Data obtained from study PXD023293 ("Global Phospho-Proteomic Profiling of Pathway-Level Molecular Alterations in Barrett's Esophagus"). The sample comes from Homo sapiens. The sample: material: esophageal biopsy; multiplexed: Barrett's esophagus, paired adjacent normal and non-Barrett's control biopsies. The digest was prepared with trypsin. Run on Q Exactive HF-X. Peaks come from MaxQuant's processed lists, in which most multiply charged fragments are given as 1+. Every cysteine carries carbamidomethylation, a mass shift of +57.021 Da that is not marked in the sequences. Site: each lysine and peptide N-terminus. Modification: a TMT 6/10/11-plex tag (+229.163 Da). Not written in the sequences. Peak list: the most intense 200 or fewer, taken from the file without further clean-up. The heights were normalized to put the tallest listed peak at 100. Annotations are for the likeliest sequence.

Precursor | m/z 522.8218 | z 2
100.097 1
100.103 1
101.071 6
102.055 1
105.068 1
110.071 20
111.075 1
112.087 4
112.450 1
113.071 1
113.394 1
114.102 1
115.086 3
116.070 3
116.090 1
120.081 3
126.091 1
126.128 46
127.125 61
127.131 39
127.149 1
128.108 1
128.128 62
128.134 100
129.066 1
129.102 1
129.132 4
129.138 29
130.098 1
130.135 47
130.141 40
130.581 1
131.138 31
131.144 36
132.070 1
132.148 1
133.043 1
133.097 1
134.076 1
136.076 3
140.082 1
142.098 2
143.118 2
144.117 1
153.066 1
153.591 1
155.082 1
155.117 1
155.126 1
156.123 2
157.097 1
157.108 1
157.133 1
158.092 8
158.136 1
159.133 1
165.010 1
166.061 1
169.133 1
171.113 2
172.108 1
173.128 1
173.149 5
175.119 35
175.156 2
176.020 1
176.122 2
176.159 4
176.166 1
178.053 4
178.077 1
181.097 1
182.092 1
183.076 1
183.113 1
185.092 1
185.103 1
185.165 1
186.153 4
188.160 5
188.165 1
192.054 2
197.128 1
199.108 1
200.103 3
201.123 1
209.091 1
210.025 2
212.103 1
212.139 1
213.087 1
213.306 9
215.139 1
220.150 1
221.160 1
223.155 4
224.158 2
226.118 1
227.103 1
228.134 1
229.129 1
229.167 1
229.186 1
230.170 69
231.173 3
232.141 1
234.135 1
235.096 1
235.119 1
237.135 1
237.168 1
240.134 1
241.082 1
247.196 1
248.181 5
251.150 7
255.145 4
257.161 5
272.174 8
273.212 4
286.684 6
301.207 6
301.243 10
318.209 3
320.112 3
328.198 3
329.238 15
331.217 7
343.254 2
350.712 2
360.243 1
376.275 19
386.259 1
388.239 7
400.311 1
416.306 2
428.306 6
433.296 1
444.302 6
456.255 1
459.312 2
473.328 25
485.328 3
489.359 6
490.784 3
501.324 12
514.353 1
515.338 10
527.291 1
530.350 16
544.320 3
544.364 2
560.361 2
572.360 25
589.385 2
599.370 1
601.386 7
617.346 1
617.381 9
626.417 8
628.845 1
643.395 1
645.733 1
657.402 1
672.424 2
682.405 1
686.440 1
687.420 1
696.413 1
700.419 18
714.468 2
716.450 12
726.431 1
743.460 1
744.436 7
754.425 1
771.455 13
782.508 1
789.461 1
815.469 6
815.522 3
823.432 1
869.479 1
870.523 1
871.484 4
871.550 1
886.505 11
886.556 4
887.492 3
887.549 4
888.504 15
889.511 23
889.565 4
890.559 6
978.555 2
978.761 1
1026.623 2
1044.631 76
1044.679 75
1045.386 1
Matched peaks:
mz,ion
101.071,immonium Q
112.087,immonium R-NH3
126.128,tag reporter
127.125,tag reporter
127.131,tag reporter
128.128,tag reporter
128.134,tag reporter
129.132,tag reporter
129.138,tag reporter
130.135,tag reporter
130.141,tag reporter
131.138,tag reporter
131.144,tag reporter
132.148,tag reporter iso1
157.108,y1-H2O
158.092,y1-NH3
175.119,y1
176.122,y1 iso1
230.170,whole tag
231.173,whole tag iso1
257.161,y2-NH3
273.212,a1
301.207,b1
328.198,y3-NH3
360.243,a2
388.239,b2
456.255,y4-NH3
473.328,a3
501.324,b3
527.291,y5-NH3
544.320,y5
544.364,a4
572.360,b4
657.402,y6
672.424,a5
682.405,b5-H2O
700.419,b5
726.431,y7-H2O
743.460,a6
744.436,y7
754.425,b6-NH3
771.455,b6
870.523,b7
1044.631,prec
Peptide call: ASIAQAVR [99%]
Chemical formula: C42[13C]4H82N13[15N]O13
Calculated monoisotopic mass: 1043.6290 Da
Error: +0.0 ppm
Share of listed intensity explained: 63%
Measured neutral mass: 1043.629 Da
Order taken from the database: none